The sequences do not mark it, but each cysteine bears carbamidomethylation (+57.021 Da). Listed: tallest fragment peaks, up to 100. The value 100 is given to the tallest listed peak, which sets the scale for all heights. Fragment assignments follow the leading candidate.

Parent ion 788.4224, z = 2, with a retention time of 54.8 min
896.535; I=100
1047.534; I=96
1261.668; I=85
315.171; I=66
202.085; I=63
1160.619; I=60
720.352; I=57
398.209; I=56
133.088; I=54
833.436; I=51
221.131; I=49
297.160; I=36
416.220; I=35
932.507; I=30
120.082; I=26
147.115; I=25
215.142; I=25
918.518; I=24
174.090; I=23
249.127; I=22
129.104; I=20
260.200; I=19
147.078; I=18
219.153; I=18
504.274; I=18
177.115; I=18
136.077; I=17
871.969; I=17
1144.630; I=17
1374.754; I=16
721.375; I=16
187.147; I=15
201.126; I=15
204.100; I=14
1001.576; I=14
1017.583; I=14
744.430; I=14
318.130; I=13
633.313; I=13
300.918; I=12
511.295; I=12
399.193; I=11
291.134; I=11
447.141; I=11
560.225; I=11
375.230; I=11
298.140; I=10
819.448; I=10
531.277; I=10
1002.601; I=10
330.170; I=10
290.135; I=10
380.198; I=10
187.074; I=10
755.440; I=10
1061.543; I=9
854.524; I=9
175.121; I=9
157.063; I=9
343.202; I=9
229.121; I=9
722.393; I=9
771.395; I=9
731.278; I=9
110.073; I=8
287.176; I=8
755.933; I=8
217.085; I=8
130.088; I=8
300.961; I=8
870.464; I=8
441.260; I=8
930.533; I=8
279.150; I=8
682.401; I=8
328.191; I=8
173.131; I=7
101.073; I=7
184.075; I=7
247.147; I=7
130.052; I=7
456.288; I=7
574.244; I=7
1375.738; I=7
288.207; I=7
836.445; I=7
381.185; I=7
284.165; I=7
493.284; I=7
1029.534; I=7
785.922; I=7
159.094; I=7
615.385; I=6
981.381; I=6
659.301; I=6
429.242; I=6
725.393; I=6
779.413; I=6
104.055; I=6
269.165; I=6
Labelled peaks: y1 (147.115) | y2 (260.200) | y3 (375.230) | y4 (504.274) | y5 (633.313) | y6 (720.352) | y7 (833.436) | y8 (932.507) | y9 (1047.534) | y10 (1160.619) | y11 (1261.668) | y12 (1374.754) | b2 (202.085) | b3 (315.171) | b4 (416.220) | y1-H2O (129.104) | y1-NH3 (130.088) | y13-H2O 2+ (722.393) | b2-H2O (184.075) | b3-H2O (297.160) | b3-NH3 (298.140) | b4-H2O (398.209) | b4-NH3 (399.193) | b5-H2O (511.295) | b7-H2O (725.393) | a2 (174.090) | a3 (287.176) | precursor-H2O 2+ (779.413) | int(SL-CO) (173.131) | int(LT-CO) (187.147) | int(SL) (201.126) | int(LT) (215.142) | int(SE) (217.085) | int(ID) (229.121) | int(IDV) (328.191) | int(TID) (330.170) | int(TIDV) (429.242)
First choice: NSLTIDVLSEEDLK
Certainty: 0.99
Precursor error: +16.7 ppm | Cleavages seen: 12 of 13 | Protein match: Phosphoglucomutase (RAK27_08770, A0AAW9K4Y3) | Protein positions: 182-195 | Species: Carnobacterium maltaromaticum | Order not fixed by the main ion series: N1-S2

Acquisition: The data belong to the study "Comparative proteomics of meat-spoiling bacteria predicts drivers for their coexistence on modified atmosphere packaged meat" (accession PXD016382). Conditions of this sample: material: bacterial cells; medium: meat simulation medium; time: exponential growth phase. The enzyme used for digestion was trypsin. Recorded with HCD fragmentation (instrument: Q Exactive HF-X).